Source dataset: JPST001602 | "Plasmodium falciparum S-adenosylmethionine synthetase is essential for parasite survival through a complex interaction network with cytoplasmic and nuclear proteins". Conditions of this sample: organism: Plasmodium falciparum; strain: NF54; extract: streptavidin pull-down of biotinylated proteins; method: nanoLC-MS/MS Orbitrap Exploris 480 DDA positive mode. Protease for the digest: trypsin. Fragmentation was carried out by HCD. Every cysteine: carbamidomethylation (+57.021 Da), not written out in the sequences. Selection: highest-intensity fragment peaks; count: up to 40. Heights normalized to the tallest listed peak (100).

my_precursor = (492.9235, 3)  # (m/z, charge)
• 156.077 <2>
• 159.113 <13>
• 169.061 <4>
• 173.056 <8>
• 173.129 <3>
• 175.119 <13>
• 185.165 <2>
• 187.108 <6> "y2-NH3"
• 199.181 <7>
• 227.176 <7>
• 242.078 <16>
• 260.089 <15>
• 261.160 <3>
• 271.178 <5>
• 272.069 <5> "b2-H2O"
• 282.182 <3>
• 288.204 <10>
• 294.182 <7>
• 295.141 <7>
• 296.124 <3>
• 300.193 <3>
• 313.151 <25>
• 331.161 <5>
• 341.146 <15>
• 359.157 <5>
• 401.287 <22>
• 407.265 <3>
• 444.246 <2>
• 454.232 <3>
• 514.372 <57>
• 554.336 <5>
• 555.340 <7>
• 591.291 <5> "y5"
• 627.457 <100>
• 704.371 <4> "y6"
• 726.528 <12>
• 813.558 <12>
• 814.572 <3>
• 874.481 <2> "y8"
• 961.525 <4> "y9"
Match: ECILSGLLSHYGK (90%)
PTMs: only the fixed ones
Chemical formula: C65H105N17O20S
Calculated monoisotopic mass: 1475.7443 Da
Error: +3.0 ppm
Share of listed intensity explained: 6%
Looks chimeric with: GDSVILILR [z=2] - b2 173.056, y1 175.119, b3 260.089, y2 288.204, b4 359.157, y3 401.287, y4 514.372, y5 627.457, y6 726.528, y7 813.558